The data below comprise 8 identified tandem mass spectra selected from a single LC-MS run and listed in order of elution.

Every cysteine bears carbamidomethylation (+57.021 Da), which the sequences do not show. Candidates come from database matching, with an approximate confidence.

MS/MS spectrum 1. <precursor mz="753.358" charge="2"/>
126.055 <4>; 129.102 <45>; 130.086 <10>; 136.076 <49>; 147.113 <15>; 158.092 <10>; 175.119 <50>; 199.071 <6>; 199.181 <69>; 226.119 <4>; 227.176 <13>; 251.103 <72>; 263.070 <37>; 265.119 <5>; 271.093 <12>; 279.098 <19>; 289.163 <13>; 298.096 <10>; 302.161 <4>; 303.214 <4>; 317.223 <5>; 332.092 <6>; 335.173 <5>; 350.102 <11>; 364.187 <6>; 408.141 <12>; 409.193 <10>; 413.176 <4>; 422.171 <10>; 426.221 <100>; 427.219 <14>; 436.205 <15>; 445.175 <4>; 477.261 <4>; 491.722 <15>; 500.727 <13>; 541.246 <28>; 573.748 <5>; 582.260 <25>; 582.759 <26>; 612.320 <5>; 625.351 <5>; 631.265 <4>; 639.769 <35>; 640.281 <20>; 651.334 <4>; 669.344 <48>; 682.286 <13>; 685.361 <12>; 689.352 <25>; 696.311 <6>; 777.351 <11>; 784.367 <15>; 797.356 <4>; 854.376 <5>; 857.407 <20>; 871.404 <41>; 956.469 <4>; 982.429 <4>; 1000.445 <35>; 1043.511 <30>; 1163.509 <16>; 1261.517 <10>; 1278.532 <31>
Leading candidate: LLDYESDKDHNR with an M+1 precursor 99%
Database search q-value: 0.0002
Protein match: glutamate formimidoyltransferase (TDE_0296, Q73QZ7)
Peak assignments: {"imm Y": 136.076, "y1-17": 158.092, "y1": 175.119, "a2": 199.181, "b2": 227.176, "int(DY-28)": 251.103, "int(DY)": 279.098, "y2": 289.163, "int(DYE)": 408.141, "y3-17": 409.193, "y3": 426.221, "y7^2": 436.205, "y8-18^2": 491.722, "y8^2": 500.727, "y4": 541.246, "y9-17^2": 573.748, "y9^2": 582.260, "y9^2 13C": 582.759, "y10^2": 639.769, "y5-18": 651.334, "y5": 669.344, "y11^2": 696.311, "y6": 784.367, "y7-17": 854.376, "y7": 871.404, "y8-18": 982.429, "y8": 1000.445, "y9": 1163.509, "y10-17": 1261.517, "y10": 1278.532}

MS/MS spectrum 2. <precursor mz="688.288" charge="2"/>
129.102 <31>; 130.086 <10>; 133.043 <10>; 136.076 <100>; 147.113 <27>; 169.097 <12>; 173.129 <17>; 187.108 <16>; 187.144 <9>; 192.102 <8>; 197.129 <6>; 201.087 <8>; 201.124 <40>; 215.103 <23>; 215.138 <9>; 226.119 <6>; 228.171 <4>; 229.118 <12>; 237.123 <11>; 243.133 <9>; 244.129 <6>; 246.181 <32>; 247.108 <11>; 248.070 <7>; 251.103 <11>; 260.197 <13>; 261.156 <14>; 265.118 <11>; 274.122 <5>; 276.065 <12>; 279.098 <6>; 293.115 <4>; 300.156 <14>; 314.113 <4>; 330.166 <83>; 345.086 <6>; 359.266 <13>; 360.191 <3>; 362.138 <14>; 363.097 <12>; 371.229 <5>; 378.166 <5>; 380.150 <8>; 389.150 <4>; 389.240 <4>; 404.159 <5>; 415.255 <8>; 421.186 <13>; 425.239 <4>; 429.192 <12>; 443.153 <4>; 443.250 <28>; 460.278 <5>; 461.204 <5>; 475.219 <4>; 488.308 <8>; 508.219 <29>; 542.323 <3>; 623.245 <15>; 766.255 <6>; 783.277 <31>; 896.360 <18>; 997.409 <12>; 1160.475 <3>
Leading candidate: VDYTLCDSCNK with an M+1 precursor 99%
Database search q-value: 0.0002
Protein match: Ion-translocating oxidoreductase complex subunit B (rnfB, Q73LH0)
Peak assignments: {"y1-18": 129.102, "y1-17": 130.086, "imm C(cam)": 133.043, "imm Y": 136.076, "y1": 147.113, "a2": 187.108, "b2": 215.103, "y2-17": 244.129, "y2": 261.156, "int(CDS-18)": 345.086, "int(CDS)": 363.097, "b3": 378.166, "int(LCD)": 389.150, "y3-17": 404.159, "y3": 421.186, "b4-18": 461.204, "y4": 508.219, "y5": 623.245, "y6-17": 766.255, "y6": 783.277, "y7": 896.360, "y8": 997.409, "y9": 1160.475}

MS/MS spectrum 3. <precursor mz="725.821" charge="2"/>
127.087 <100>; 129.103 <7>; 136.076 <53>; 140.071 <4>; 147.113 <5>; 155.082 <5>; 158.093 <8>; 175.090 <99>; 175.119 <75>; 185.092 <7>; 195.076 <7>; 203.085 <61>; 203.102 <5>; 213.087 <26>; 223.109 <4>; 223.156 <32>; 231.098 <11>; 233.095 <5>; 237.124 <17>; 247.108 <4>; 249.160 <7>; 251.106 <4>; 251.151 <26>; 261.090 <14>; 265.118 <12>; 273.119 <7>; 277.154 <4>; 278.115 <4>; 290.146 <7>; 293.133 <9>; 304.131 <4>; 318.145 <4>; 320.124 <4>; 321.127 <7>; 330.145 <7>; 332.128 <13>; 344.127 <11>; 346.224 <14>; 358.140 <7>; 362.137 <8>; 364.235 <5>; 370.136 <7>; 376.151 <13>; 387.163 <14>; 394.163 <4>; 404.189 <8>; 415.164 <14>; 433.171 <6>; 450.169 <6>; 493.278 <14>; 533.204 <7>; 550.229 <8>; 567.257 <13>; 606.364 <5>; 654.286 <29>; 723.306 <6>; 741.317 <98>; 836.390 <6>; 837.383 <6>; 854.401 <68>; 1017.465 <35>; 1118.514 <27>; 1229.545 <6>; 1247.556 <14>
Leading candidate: AMETYLSSYNDR with an M+1 precursor 99%
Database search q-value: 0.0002
Protein match: Uncharacterized protein (TDE_1642, Q73M67)
Peak assignments: {"imm Y": 136.076, "y1-17": 158.093, "a2": 175.090, "y1": 175.119, "b2": 203.085, "int(ET-28)": 203.102, "int(ET-18)": 213.087, "int(ET)": 231.098, "int(ME-28)": 233.095, "int(TY-28)": 237.124, "int(TY-18)": 247.108, "int(YL-28)": 249.160, "int(ME)": 261.090, "int(TY)": 265.118, "y2-17": 273.119, "int(YL)": 277.154, "int(YN)": 278.115, "y2": 290.146, "a3": 304.131, "b3": 332.128, "int(MET-18)": 344.127, "int(MET)": 362.137, "int(ETY-18)": 376.151, "y3-17": 387.163, "int(ETY)": 394.163, "y3": 404.189, "b4-18": 415.164, "y4-17": 550.229, "y4": 567.257, "y5": 654.286, "y6-18": 723.306, "y6": 741.317, "y7-18": 836.390, "y7-17": 837.383, "y7": 854.401, "y8": 1017.465, "y9": 1118.514, "y10-18": 1229.545, "y10": 1247.556}

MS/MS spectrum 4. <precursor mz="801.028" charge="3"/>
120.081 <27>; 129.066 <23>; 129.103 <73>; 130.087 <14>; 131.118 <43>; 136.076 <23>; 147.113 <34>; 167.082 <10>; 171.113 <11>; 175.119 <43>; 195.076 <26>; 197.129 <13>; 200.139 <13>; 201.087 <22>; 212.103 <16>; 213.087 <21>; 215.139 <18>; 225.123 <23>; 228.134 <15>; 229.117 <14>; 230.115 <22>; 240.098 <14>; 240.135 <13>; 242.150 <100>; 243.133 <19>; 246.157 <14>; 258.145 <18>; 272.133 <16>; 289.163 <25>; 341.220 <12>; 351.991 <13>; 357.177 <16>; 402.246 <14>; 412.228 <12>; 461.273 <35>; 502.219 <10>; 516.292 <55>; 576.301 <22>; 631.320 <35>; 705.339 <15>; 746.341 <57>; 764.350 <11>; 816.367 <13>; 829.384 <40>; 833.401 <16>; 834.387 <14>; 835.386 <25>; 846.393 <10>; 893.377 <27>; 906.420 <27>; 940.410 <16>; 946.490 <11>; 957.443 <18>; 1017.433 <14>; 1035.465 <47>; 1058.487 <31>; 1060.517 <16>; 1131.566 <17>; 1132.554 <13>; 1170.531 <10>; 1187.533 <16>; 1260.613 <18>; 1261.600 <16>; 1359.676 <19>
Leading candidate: KEFEETAAEIETQM(ox)DDNLNR with an M+2 precursor 98%
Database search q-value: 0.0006
Protein match: Uncharacterized protein (TDE_2293, Q73KC5)
Peak assignments: {"imm F": 120.081, "y1": 175.119, "b2-18": 240.135, "b2": 258.145, "y2-17": 272.133, "y2": 289.163, "y3": 402.246, "y8-18^2": 502.219, "y4": 516.292, "y5": 631.320, "y6": 746.341, "b6": 764.350, "y7-64": 829.384, "b7": 835.386, "y7": 893.377, "b8": 906.420, "y8-64": 957.443, "b9": 1035.465, "y9-64": 1058.487, "y10-64": 1187.533}

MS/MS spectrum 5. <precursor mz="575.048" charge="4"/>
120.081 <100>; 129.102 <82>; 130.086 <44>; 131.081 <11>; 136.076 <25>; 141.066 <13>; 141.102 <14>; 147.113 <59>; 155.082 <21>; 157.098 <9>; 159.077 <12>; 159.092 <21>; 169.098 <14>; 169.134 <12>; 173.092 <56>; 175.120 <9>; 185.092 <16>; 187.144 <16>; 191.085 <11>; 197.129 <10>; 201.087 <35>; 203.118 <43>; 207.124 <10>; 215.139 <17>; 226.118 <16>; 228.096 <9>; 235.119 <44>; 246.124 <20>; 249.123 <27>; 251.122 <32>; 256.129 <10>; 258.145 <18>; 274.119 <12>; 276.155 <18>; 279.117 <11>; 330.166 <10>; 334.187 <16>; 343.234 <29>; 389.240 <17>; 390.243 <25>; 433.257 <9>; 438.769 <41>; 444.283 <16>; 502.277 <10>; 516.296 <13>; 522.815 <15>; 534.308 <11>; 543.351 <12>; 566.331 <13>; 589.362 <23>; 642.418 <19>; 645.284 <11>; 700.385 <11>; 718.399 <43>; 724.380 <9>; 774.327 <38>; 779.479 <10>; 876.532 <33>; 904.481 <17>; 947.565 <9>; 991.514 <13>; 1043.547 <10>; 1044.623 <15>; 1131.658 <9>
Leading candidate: AESDKNEIFMSPAPHVVTPVK with an M+1 precursor 99%
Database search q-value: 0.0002
Protein match: Ion-translocating oxidoreductase complex subunit D (nqrB, Q73PG2)
Peak assignments: {"imm F": 120.081, "y1-18": 129.102, "y1-17": 130.086, "int(PA-28)": 141.102, "y1": 147.113, "int(SP-28)": 157.098, "int(PA)": 169.098, "int(PV-28)": 169.134, "a2": 173.092, "int(SP)": 185.092, "int(PV)": 197.129, "b2": 201.087, "int(PH-28)": 207.124, "int(PH)": 235.119, "int(FM-28)": 251.122, "int(SPA)": 256.129, "int(FM)": 279.117, "int(PHV)": 334.187, "y3": 343.234, "y7^2": 390.243, "int(PHVV)": 433.257, "y8^2": 438.769, "y4": 444.283, "int(PAPHV)": 502.277, "y10^2": 522.815, "int(PHVVT)": 534.308, "y5": 543.351, "y11^2": 566.331, "y6": 642.418, "b6": 645.284, "b7": 774.327, "y7": 779.479, "y8": 876.532, "y9": 947.565, "y10": 1044.623, "y11": 1131.658}

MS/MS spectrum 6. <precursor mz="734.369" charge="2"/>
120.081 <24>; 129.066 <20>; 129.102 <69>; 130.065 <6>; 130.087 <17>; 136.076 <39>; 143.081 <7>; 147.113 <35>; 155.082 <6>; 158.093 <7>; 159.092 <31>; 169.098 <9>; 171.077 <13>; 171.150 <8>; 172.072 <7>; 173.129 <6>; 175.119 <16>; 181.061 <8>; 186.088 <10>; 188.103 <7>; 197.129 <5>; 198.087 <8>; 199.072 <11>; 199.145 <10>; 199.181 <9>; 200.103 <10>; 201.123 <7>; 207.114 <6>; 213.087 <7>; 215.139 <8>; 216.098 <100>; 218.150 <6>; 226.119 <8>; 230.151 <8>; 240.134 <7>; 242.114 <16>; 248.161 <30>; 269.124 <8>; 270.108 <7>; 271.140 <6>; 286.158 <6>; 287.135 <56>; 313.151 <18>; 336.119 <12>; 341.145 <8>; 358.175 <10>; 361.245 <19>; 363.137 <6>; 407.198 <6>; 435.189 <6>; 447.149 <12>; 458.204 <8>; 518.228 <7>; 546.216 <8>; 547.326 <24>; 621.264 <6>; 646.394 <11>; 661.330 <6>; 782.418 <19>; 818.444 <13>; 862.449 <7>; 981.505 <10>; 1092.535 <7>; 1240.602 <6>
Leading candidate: TNAAQYGDVWLTK with an M+1 precursor 99%
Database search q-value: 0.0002
Peak assignments: {"y1-18": 129.102, "y1-17": 130.087, "imm Y": 136.076, "int(AA)": 143.081, "y1": 147.113, "int(NA-28)": 158.093, "imm W": 159.092, "int(NA)": 186.088, "a2": 188.103, "int(LT-18)": 197.129, "b2-18": 198.087, "b2-17": 199.072, "int(AQ)": 200.103, "int(LT)": 215.139, "b2": 216.098, "y2-18": 230.151, "y2": 248.161, "b3-18": 269.124, "b3-17": 270.108, "int(AAQ)": 271.140, "b3": 287.135, "int(YGD)": 336.119, "b4-17": 341.145, "b4": 358.175, "y3": 361.245, "int(YGDV)": 435.189, "int(GDVW)": 458.204, "y4": 547.326, "y5": 646.394, "y7": 818.444, "y8": 981.505, "y9-17": 1092.535}

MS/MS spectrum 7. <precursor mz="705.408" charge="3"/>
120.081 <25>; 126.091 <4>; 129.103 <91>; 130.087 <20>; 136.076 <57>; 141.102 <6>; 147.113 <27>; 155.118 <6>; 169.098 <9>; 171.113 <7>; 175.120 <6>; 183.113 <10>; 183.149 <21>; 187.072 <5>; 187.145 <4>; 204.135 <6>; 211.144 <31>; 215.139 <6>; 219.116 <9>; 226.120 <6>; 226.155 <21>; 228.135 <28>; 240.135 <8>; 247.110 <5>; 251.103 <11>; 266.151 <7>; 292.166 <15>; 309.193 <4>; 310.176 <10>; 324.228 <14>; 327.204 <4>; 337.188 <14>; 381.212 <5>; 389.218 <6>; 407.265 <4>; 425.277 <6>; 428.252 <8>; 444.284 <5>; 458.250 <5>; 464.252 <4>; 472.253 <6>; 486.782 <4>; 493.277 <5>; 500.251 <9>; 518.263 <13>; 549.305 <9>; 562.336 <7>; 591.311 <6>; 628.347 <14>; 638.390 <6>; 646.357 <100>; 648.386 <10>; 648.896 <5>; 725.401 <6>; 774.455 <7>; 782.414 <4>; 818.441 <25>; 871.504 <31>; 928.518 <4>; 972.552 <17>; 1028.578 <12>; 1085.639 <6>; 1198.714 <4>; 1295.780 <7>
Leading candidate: GAVYKGELPLITPKPPAAYK with an M+1 precursor 99%
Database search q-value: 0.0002
Protein match: Pyruvate, phosphate dikinase (ppdK, Q73MK7)
Peak assignments: {"y1-18": 129.103, "y1-17": 130.087, "imm Y": 136.076, "int(PA-28)": 141.102, "y1": 147.113, "int(PA)": 169.098, "int(AV)": 171.113, "int(LP-28)": 183.149, "int(GE)": 187.072, "int(IT-28)": 187.145, "int(LP)": 211.144, "int(IT)": 215.139, "int(PK)": 226.155, "b3": 228.135, "int(PAA)": 240.135, "int(PPA)": 266.151, "y2-18": 292.166, "int(TPK-18)": 309.193, "y2": 310.176, "int(LPL)": 324.228, "int(TPK)": 327.204, "int(PPAA)": 337.188, "y3": 381.212, "int(PLIT)": 425.277, "int(KGEL)": 428.252, "b9^2": 458.250, "y9^2": 486.782, "int(PPAAY)": 500.251, "y5": 549.305, "b11-18^2": 562.336, "y6": 646.357, "y12^2": 648.386, "y7": 774.455, "b8": 818.441, "y8": 871.504, "y9": 972.552, "b10": 1028.578, "y10": 1085.639, "y11": 1198.714, "y12": 1295.780}

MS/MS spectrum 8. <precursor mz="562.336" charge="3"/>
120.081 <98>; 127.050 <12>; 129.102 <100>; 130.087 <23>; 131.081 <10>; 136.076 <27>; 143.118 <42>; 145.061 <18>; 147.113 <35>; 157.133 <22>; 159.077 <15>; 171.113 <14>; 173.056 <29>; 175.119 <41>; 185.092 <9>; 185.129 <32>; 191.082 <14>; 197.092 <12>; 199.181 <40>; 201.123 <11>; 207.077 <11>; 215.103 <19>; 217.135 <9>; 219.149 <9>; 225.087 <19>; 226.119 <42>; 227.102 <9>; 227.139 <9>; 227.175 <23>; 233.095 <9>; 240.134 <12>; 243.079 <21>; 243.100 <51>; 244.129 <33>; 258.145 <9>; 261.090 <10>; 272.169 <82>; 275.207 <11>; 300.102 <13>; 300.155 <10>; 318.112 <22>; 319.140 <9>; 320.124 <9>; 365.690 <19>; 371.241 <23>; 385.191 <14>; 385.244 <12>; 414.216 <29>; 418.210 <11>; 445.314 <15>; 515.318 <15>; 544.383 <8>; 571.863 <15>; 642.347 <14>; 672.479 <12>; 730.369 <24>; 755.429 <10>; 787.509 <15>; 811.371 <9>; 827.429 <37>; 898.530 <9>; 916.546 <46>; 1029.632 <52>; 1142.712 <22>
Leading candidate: N(deam)GVSAIIIEDKVGLKK 90%
Protein match: phosphoenolpyruvate mutase (TDE_1413, Q73MU4)
Peak assignments: {"y1-18": 129.102, "y1-17": 130.087, "a2": 145.061, "y1": 147.113, "b2": 173.056, "int(VSA-18)": 240.134, "a3": 244.129, "int(VSA)": 258.145, "y2": 275.207, "int(SAII)": 385.244, "y4": 445.314, "y9^2": 515.318, "y5": 544.383, "y10^2": 571.863, "y6": 672.479, "y7": 787.509, "y8-18": 898.530, "y8": 916.546, "y9": 1029.632, "y10": 1142.712}

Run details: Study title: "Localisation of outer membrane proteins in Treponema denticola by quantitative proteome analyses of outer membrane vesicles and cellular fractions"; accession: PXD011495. The sample analysed here came from Treponema denticola ATCC 35405. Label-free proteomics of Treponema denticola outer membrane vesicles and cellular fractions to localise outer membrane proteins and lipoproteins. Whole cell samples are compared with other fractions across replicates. Proteolysis: trypsin. Instrument: Q Exactive, HCD.